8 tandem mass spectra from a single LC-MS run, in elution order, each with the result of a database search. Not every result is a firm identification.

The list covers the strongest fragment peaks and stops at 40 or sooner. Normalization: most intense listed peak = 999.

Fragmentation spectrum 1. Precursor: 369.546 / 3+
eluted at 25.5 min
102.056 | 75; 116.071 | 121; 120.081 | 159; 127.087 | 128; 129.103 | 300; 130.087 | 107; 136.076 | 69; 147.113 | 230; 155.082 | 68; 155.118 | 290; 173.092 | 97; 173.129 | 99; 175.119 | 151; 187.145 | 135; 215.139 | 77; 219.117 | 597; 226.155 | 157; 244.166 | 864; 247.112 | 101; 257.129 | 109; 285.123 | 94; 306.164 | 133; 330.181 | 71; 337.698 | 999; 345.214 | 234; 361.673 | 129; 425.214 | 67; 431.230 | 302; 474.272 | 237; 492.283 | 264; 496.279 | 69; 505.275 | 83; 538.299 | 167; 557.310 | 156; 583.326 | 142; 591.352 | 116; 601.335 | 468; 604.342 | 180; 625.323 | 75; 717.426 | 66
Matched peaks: 175.119 y1, 505.275 y4, 604.342 y5, 717.426 y6
Shortlist:
#1 STVTIVDSKR selected as M+1 (75%)
Neutral mass: 1105.616 Da (M+1 peak)

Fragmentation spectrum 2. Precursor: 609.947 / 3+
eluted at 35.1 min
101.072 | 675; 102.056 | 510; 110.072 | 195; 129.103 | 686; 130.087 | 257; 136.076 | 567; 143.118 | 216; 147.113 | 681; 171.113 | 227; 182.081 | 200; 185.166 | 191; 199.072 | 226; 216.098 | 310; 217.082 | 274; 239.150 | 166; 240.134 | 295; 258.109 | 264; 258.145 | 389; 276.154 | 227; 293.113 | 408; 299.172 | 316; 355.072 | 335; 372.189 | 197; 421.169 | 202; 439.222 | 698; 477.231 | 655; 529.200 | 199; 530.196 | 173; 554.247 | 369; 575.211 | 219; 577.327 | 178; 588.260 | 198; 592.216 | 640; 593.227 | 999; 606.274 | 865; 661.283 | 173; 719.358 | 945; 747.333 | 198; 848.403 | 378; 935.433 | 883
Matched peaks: 147.113 y1, 477.231 y4, 606.274 y5, 719.358 y6, 848.403 y7, 935.433 y8, 129.103 y1-H2O, 130.087 y1-NH3, 258.145 y2-NH3, 372.189 y3-H2O, 588.260 y5-H2O, 239.150 b2-H2O, 240.134 b2-NH3, 661.283 b5-NH3, 747.333 b6-H2O, 101.072 a1, 199.072 int ES-H2O, 216.098 int SQ, 217.082 int ES, 293.113 int YE, 102.056 imm. E, 136.076 imm. Y
Shortlist:
#1 QKYEESQSELESS(fo)QK (25%)
#2 QKYEESQSELES(fo)SQK (15%)
Neutral mass: 1826.819 Da

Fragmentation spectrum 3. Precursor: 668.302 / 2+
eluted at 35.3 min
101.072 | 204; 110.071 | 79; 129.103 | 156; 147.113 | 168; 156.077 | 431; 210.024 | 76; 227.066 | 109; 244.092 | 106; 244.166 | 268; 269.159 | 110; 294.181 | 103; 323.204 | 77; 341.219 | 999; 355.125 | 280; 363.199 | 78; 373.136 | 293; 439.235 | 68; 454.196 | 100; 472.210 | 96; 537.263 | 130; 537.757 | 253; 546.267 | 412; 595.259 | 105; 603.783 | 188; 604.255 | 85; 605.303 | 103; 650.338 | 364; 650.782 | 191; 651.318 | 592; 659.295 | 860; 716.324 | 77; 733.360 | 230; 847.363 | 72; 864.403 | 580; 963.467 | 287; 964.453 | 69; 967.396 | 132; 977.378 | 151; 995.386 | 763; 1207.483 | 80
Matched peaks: 147.113 y1, 244.166 y2, 341.219 y3, 864.403 y7, 963.467 y8, 546.267 y9++, 603.783 y10++, 373.136 b3, 472.210 b4, 995.386 b8, 129.103 y1-H2O, 847.363 y7-NH3, 537.263 y9-H2O++, 537.757 y9-NH3++, 595.259 y10-NH3++, 227.066 b2-H2O, 355.125 b3-H2O, 454.196 b4-H2O, 977.378 b8-H2O, 659.295 parent-H2O++, 244.092 int DQ, 101.072 imm. Q
Shortlist:
#1 EDQVFS(fo)M(ox)NPPK (85%)
PTMs: formylation on S6 and oxidation on M7 | Backbone bonds with an ion: 7 of 10 | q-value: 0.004 | Neutral mass: 1334.589 Da

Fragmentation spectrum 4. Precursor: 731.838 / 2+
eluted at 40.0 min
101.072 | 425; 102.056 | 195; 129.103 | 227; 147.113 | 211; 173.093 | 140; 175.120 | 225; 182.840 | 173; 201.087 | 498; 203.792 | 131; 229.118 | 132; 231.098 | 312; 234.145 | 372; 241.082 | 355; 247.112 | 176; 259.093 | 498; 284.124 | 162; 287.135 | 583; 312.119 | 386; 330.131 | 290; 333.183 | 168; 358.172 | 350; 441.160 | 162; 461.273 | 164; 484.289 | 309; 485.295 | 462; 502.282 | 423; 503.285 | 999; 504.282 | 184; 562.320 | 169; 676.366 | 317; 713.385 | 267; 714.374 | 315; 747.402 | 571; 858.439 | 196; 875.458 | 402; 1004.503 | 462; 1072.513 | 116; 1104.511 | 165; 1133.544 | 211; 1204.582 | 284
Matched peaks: 147.113 y1, 234.145 y2, 461.273 y4, 562.320 y5, 676.366 y6, 747.402 y7, 875.458 y8, 1004.503 y9, 1133.544 y10, 1204.582 y11, 259.093 b2, 330.131 b3, 129.103 y1-H2O, 858.439 y8-NH3, 241.082 b2-H2O, 312.119 b3-H2O, 441.160 b4-H2O, 102.056 a1, 231.098 a2, 173.093 int EA-CO, 201.087 int EA, 287.135 int ANT, 101.072 imm. Q
Shortlist:
#1 EEAEEQANTNLSK (99%)
PTMs: none | Backbone bonds with an ion: 10 of 12 | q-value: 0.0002 | Neutral mass: 1461.661 Da

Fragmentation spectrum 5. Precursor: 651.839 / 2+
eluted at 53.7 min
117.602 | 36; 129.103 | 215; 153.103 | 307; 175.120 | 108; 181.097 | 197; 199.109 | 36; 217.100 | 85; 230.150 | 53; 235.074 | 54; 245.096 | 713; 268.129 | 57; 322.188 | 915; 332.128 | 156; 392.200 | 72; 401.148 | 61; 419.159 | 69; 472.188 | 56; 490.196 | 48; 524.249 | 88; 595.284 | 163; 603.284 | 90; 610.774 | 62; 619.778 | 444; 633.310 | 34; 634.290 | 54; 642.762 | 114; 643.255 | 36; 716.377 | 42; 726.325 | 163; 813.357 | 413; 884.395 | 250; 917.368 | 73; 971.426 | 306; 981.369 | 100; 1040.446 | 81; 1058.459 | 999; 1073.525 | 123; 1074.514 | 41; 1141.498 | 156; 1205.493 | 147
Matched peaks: 603.284 y4, 716.377 y5, 1073.525 y8, 230.150 b2, 129.103 y1-H2O
Shortlist:
#1 TKDELLHW(diox)TK (35%)
Neutral mass: 1301.663 Da

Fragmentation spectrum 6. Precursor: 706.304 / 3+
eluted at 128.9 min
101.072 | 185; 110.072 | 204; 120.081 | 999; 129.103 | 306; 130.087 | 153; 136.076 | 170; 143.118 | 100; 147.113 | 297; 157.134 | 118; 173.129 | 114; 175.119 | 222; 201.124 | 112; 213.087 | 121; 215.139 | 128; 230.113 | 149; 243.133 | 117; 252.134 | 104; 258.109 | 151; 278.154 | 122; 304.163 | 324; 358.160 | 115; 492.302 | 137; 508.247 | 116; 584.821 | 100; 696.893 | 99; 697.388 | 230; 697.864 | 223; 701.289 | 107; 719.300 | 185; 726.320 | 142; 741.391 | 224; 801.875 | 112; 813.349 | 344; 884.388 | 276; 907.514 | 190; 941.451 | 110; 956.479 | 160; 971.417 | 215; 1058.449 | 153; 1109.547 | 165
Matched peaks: 147.113 y1, 278.154 y2, 508.247 y4, 726.320 y6, 813.349 y7, 258.109 b2, 884.388 b8, 971.417 b9, 1058.449 b10, 129.103 y1-H2O, 130.087 y1-NH3, 719.300 b7-H2O, 101.072 a1, 230.113 a2, 120.081 imm. F
Shortlist:
#1 QEASFSSFSSSSASSMTEMK selected as M+1 (90%)
PTMs: none | Backbone bonds with an ion: 9 of 19 | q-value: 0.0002 | Neutral mass: 2115.890 Da (M+1 peak)

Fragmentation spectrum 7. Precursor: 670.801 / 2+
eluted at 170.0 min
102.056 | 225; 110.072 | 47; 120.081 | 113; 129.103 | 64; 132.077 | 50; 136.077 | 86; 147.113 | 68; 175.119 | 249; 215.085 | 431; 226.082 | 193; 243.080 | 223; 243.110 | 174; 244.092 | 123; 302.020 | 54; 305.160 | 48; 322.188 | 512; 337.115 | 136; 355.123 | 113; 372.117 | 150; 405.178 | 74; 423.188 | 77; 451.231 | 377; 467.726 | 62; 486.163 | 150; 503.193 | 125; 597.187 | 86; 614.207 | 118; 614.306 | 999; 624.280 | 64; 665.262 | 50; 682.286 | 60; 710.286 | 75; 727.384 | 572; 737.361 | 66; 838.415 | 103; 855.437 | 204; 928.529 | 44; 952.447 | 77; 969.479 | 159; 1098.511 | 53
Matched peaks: 175.119 y1, 322.188 y2, 451.231 y3, 727.384 y5, 855.437 y6, 969.479 y7, 243.080 b2, 486.163 b4, 305.160 y2-NH3, 838.415 y6-NH3, 952.447 y7-NH3, 710.286 b6-NH3, 215.085 a2, 226.082 int EN-H2O, 243.110 int NQ, 244.092 int EN, 102.056 imm. E, 120.081 imm. F, 136.077 imm. Y
Shortlist:
#1 C(pyrocam)VENQIYEFR (75%)
Neutral mass: 1339.587 Da

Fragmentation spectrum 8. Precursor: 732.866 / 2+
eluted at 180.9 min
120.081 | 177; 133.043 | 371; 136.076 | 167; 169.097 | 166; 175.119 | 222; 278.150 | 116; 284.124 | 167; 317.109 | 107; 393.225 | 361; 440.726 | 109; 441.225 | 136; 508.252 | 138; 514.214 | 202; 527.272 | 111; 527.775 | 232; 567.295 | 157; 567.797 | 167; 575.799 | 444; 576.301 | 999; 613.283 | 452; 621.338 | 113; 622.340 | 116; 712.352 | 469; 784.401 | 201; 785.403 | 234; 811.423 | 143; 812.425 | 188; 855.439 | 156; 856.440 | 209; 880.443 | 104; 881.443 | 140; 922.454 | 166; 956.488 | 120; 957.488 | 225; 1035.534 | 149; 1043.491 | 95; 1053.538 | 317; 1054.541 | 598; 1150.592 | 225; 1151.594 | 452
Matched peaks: nothing assigned
Shortlist: no confident match
Neutral mass: 1463.717 Da

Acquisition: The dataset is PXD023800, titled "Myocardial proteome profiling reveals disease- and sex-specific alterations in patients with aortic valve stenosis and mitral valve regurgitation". Derived from Homo sapiens. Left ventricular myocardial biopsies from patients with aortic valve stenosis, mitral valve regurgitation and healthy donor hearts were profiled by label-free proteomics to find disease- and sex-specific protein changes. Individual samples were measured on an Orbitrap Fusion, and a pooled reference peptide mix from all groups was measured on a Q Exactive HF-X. SDS lysis, bead homogenisation, SP3 clean-up, trypsin/LysC digestion, StageTips; pooled peptide reference; nanoLC C18 200-min gradient; Q Exactive HF-X Top20 DDA (reference) or Orbitrap Fusion (individual samples); label-free. Digestion of the proteins employed trypsin. Fragmentation used: HCD.